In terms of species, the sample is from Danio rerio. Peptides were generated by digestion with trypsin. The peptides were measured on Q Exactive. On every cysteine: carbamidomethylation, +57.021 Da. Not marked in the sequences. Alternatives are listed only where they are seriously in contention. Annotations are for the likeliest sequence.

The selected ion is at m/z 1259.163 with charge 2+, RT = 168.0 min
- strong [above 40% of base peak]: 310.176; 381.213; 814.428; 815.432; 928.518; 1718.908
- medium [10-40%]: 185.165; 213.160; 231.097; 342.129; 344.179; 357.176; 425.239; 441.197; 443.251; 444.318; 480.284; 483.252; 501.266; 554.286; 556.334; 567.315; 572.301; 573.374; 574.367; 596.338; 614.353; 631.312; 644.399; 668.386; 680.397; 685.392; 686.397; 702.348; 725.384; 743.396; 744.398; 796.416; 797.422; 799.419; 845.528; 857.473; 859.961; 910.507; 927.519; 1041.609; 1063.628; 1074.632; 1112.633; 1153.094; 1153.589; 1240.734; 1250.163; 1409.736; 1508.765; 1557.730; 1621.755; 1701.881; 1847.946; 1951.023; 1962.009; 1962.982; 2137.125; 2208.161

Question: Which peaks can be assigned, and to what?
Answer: 310.176 [y2] | 381.213 [y3] | 480.284 [y4] | 567.315 [y5] | 680.397 [y6] | 1063.628 [y9] | 1508.765 [y13] | 1718.908 [y15] | 859.961 [y15^2] | 1847.946 [y16] | 1962.009 [y17] | 1153.094 [y20^2] | 213.160 [b2] | 443.251 [b4] | 556.334 [b5] | 799.419 [b7] | 1951.023 [b17] | 2137.125 [b19] | 2208.161 [b20] | 1701.881 [y15-NH3] | 425.239 [b4-H2O] | 185.165 [a2] | 1250.163 [precursor-H2O^2] | 344.179 [int(TEL)] | 357.176 [int(ELN)] | 1153.589 [y20^2 isotope]

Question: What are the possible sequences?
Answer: LVTELNEPLSNEDRNLLSVAYK (0.99)

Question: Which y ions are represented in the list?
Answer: y2, y3, y4, y5, y6, y9, y13, y15, y16, y17 and y20.

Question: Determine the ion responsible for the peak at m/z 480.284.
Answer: For m/z 480.284, the assignment is y4: the last 4 residues (VAYK), charge 1+.

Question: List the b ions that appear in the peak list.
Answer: b2, b4, b5, b7, b17, b19 and b20.

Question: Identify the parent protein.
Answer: 14-3-3 protein eta (ywhah, Q7T3G2), residues 29 to 50.